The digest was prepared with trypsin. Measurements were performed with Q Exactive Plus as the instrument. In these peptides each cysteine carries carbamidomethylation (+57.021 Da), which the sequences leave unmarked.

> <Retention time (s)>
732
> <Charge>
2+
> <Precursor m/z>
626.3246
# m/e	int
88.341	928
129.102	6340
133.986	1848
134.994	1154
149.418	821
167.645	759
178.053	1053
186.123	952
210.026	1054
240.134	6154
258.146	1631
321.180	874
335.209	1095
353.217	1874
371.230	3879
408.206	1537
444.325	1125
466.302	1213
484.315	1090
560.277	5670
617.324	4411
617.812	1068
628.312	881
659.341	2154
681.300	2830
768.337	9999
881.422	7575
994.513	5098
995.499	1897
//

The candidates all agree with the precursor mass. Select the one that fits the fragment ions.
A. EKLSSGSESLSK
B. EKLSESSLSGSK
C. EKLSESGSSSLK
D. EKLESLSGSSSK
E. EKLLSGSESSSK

The answer is E.

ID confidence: 0.99
Explained peaks:
129.102: y1-H2O
240.134: b2-H2O
258.146: b2
321.180: y3
353.217: b3-H2O
371.230: b3
408.206: y4
466.302: b4-H2O
484.315: b4
617.324: parent-H2O^2
617.812: parent-NH3^2
681.300: y7
768.337: y8
881.422: y9
994.513: y10